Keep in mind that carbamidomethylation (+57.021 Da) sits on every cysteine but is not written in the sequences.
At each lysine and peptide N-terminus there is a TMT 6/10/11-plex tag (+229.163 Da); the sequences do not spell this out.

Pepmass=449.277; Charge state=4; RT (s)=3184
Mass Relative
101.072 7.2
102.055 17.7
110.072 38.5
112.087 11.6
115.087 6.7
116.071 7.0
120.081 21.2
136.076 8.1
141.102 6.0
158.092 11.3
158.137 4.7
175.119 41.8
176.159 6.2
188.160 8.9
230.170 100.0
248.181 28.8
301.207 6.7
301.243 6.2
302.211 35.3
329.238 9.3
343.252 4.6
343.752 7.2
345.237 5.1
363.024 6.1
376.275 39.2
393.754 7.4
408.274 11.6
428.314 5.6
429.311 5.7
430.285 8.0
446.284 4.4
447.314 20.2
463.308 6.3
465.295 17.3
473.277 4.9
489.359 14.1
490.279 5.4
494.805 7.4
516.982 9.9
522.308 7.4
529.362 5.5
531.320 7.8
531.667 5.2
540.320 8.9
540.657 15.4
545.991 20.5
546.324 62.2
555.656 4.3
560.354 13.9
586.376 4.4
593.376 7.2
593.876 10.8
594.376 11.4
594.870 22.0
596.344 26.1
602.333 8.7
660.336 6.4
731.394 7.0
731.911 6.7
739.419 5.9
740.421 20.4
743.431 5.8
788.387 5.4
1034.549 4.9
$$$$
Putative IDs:
1. VKENFDKAR (prob. 99%)
PTMs: only the fixed ones; Formula: C72[13C]12H139N18[15N]3O21; Share of listed intensity explained: 40%; Bonds covered: 7 of 8; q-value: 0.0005; From protein: Retinol-binding protein 4 (RBP4, P18902); Residues: 11-19; Organism: Bos taurus; Neutral mass: 1793.079 Da; Order taken from the database: F5-D6
Annotation: {"102.055": "imm(E)", "112.087": "imm(R-NH3)", "120.081": "imm(F)", "158.092": "y1-NH3", "175.119": "y1", "230.170": "whole tag", "301.243": "a1", "302.211": "y3++", "329.238": "b1", "343.752": "b2++", "408.274": "b3++", "465.295": "b4++", "490.279": "y6++", "516.982": "b7+++", "540.657": "b8+++", "596.344": "b6++"}

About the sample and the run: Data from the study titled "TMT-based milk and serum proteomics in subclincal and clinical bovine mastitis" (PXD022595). Sampled organism(s): Bos taurus. BCA protein assay; 35 µg protein reduced (DTT), alkylated (IAA), acetone-precipitated, trypsin-digested; TMT sixplex labelling with pooled internal standard; DDA LC-MS/MS on Q Exactive. Experimental condition: material: serum. The protein sample was treated with trypsin for digestion. Mass spectrometer: Q Exactive.